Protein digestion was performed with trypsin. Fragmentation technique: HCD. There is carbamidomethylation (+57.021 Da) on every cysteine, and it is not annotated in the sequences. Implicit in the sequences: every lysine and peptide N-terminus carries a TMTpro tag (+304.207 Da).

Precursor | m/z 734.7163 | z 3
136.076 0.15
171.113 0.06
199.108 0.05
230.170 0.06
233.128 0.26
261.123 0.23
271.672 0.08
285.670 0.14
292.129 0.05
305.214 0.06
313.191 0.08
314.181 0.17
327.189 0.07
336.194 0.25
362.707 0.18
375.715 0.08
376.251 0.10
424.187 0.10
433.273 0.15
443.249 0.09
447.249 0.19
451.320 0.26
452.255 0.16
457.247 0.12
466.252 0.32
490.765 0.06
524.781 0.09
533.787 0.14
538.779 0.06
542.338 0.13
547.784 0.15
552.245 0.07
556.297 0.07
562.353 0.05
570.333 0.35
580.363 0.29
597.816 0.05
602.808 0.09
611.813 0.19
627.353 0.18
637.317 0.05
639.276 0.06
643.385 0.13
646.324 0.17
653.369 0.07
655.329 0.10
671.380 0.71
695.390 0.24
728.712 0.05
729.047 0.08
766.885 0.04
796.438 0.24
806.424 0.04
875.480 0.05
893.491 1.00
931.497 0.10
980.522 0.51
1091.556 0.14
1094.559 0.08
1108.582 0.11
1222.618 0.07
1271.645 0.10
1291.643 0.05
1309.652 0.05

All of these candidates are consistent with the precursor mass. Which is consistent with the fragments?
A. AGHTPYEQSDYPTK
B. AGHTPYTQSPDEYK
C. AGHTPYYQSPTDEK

C = AGHTPYYQSPTDEK.

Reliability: 0.99
Matched peaks: Y immonium (136.076), int(TP-CO) (171.113), int(TP) (199.108), int(PY-CO) (233.128), int(PY) (261.123), b3++ (285.670), int(YQ) (292.129), cleaved tag (305.214), b4-H2O++ (327.189), b4++ (336.194), b5-H2O++ (375.715), b1 (376.251), int(PYY) (424.187), b2 (433.273), y5++ (447.249), y1 (451.320), b6-H2O++ (457.247), b6++ (466.252), y6++ (490.765), b7-H2O++ (538.779), a3 (542.338), b7++ (547.784), int(PYYQ) (552.245), y2-H2O (562.353), b3 (570.333), y2 (580.363), b8-H2O++ (602.808), b8++ (611.813), int(PYYQS) (639.276), a4 (643.385), b9-H2O++ (646.324), b4-H2O (653.369), b9++ (655.329), b4 (671.380), y3 (695.390), precursor-H2O+++ (728.712), precursor-NH3+++ (729.047), y4 (796.438), y5-H2O (875.480), y5 (893.491), b6 (931.497), y6 (980.522), y7-NH3 (1091.556), b7 (1094.559), y7 (1108.582), b8 (1222.618), y8 (1271.645), b9-H2O (1291.643), b9 (1309.652)